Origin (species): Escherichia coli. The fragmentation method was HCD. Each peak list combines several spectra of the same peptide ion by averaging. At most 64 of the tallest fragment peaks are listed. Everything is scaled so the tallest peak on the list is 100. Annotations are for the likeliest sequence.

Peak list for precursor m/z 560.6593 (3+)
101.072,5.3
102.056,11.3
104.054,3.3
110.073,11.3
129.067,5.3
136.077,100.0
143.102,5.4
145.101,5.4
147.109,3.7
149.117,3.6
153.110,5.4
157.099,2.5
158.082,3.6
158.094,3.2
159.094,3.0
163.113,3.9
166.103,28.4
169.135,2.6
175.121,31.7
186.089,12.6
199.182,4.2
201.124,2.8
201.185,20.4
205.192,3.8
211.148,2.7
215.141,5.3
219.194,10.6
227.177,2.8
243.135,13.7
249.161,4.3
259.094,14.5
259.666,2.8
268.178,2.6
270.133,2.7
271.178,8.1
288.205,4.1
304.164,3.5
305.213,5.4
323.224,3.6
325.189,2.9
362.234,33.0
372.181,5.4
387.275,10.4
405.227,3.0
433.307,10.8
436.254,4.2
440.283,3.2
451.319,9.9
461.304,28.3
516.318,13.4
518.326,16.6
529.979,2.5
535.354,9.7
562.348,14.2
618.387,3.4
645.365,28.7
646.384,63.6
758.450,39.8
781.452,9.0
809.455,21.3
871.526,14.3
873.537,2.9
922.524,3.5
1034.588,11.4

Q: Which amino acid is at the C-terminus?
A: The residue is arginine (R).

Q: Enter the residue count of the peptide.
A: It contains 12 residues.

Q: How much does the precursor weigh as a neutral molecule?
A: A neutral mass of 1678.956 Da follows from (m/z − 1.00728) × 3.

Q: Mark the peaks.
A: 101.072 immonium Q; 102.056 immonium E; 136.077 immonium Y; 157.099 internal VG; 158.094 y1-NH3; 175.121 y1; 186.089 internal GQ; 199.182 internal LL-CO; 215.141 internal LE-CO; 227.177 internal LL; 243.135 internal LE; 259.094 internal EE; 271.178 y2-NH3; 288.205 y2; 305.213 tag ion; 362.234 b1; 372.181 internal LEE; 387.275 y3; 433.307 a2; 461.304 b2; 516.318 y4; 518.326 b3; 618.387 a4; 645.365 y5; 646.384 b4; 758.450 y6; 781.452 a5; 809.455 b5; 871.526 y7; 922.524 b6; 1034.588 y8

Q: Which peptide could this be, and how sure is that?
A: (+304.21)-GVGQYLLEEVLR
How sure: 99%

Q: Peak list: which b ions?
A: b1, b2, b3, b4, b5 and b6.

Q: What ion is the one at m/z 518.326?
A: Ion b3 is the peak at m/z 518.326: the first 3 residues (GVG), charge 1+.

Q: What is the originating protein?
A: PanD regulatory factor (panZ, P37613), residues 76 to 87.

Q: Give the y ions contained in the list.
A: y1, y2, y3, y4, y5, y6, y7 and y8.